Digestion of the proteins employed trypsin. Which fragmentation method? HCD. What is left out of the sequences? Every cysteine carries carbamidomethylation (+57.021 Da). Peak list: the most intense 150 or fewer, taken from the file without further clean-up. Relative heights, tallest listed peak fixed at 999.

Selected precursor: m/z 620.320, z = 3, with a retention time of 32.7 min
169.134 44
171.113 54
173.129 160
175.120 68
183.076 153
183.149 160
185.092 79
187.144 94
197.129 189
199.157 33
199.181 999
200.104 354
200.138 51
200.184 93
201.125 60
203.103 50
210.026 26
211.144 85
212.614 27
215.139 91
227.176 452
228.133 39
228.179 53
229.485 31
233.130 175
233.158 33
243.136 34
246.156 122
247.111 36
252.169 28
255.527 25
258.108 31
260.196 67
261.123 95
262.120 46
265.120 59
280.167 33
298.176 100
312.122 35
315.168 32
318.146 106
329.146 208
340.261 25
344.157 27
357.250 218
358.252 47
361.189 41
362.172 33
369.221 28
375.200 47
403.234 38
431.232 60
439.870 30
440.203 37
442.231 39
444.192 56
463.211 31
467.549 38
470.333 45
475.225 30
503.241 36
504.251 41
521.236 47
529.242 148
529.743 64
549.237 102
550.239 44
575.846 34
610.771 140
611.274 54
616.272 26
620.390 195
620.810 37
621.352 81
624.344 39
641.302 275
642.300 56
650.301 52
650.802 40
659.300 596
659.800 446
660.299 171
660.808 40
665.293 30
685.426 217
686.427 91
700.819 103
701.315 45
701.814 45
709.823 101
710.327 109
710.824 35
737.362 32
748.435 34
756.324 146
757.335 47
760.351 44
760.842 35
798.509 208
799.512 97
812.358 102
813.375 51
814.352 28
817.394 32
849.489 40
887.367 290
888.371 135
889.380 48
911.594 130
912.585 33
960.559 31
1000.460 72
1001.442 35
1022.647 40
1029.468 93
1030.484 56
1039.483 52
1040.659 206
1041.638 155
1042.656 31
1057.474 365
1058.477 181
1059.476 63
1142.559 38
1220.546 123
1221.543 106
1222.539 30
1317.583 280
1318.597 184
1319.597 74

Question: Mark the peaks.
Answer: y1 +R at 175.120 | y2 +A at 246.156 | y3 +E at 375.200 | y4 +E at 504.251 | y5 +H at 641.302 | y6 +D at 756.324 | y7 +M at 887.367 | y7^2 at 444.192 | y8 +I at 1000.460 | y9 +G at 1057.474 | y9^2 at 529.242 | y10 +Y at 1220.546 | y10^2 at 610.771 | y11 +P at 1317.583 | y11^2 at 659.300 | y12^2 +T at 709.823 | y13^2 +T at 760.351 | b2 +LI at 227.176 | b3 +L at 340.261 | y9-H2O at 1039.483 | y11-H2O^2 at 650.301 | y12-H2O^2 at 700.819 | a2 at 199.181 | GI internal at 171.113 | TT-H2O internal at 185.092 | LT-CO internal at 187.144 | LT-H2O internal at 197.129 | TT internal at 203.103 | LT internal at 215.139 | PY-CO internal at 233.130 | PY internal at 261.123 | PYG internal at 318.146 | TPY internal at 362.172 | PYGI internal at 431.232 | a2+i at 200.184 | b2+i at 228.179 | y9^2+i at 529.743 | y10^2+i at 611.274 | y5+i at 642.300 | y11-H2O^2+i at 650.802 | y11^2+i at 659.800 | y11^2+2i at 660.299 | y12-H2O^2+i at 701.315 | y12-H2O^2+2i at 701.814 | y12^2+i at 710.327 | y12^2+2i at 710.824 | y7+i at 888.371 | y7+2i at 889.380 | y9+i at 1058.477 | y9+2i at 1059.476 | y10+i at 1221.543 | y10+2i at 1222.539 | y11+i at 1318.597 | y11+2i at 1319.597

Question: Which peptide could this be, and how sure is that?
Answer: {"LILTTPYGIMDHEEAR": "99%"}

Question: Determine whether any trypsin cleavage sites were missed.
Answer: No missed sites.